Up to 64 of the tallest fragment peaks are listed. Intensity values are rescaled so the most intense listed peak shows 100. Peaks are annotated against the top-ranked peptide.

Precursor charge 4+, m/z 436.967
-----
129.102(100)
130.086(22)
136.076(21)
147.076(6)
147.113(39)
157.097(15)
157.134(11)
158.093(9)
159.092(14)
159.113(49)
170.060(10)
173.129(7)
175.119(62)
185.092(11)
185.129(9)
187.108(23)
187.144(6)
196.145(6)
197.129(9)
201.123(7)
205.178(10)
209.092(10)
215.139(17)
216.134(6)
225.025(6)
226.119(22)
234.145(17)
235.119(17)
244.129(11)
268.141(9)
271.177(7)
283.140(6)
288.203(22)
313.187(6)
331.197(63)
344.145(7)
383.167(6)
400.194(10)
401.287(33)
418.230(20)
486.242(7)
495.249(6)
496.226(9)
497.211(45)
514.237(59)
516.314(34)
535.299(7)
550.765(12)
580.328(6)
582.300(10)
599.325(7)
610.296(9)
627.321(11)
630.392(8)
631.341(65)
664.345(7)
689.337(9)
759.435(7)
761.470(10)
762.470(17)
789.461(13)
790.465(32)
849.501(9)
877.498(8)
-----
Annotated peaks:
mz,ion
175.12,y1
288.20,y2
401.29,y3
516.31,y4
631.34,y5
759.44,y6
495.25,y8++
400.19,b3
514.24,b4
627.32,b5
158.09,y1-NH3
271.18,y2-NH3
486.24,y8-H2O++
550.77,y9-H2O++
268.14,b2-NH3
383.17,b3-NH3
496.23,b4-H2O
497.21,b4-NH3
610.30,b5-NH3
599.33,a5
344.15,internal DDL
Top hit: QRDNLEDDKDDLIR 99%
Molecular formula: C70H117N23O29
Intensity explained: 38%
Bonds covered: 10 of 13
Residues whose order the peaks leave open: Q1-D3

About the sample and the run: Proteolysis: trypsin. Acquisition was done on Q Exactive.